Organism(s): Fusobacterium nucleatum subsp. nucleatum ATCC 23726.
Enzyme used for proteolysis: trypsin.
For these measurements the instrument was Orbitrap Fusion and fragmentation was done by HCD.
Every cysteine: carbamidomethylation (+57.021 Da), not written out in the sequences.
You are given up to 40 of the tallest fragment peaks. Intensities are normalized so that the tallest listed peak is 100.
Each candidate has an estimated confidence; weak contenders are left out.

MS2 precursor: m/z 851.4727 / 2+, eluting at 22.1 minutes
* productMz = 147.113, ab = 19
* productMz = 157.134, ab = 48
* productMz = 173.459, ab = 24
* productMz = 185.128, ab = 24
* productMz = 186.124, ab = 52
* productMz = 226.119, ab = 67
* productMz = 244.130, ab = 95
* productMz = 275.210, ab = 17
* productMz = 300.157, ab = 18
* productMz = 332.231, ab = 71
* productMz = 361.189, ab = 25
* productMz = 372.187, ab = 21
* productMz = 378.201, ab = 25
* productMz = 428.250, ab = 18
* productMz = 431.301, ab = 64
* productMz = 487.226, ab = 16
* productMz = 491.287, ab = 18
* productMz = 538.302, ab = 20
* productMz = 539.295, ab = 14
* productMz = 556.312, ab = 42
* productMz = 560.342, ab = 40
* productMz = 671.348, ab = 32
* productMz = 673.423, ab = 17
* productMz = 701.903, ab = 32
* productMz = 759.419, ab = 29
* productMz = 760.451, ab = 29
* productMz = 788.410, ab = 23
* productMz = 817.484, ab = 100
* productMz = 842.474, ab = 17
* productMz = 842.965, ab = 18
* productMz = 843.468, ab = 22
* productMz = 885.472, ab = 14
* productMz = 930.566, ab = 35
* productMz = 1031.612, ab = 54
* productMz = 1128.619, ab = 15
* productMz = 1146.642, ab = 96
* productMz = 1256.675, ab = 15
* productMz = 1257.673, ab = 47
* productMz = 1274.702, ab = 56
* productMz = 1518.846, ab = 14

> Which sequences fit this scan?
  AIDKQDTIGSIEVGKK, firm

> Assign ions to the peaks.
147.113 y1; 157.134 a2; 185.128 b2; 186.124 GK internal; 244.130 DK internal; 275.210 y2; 300.157 b3; 332.231 y3; 372.187 DKQ internal; 428.250 b4; 431.301 y4; 538.302 b5-H2O; 556.312 b5; 560.342 y5; 671.348 b6; 673.423 y6; 701.903 y13++; 759.419 y14++; 760.451 y7; 817.484 y8; 842.474 precursor-H2O++; 842.965 precursor-NH3++; 843.468 precursor-NH3++ 13C; 885.472 b8; 930.566 y9; 1031.612 y10; 1128.619 y11-H2O; 1146.642 y11; 1256.675 y12-H2O; 1257.673 y12-NH3; 1274.702 y12

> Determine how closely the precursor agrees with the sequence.
The error is 0.0 ppm, given a calculated m/z of 851.4727.

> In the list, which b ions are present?
b2, b3, b4, b5, b6 and b8.

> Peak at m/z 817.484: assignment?
Ion: y8. m/z: 817.484. Corresponds to the last 8 residues (GSIEVGKK), charge 1+.

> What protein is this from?
Imidazolonepropionase (hutI, Q8RFG1), residues 362 to 377.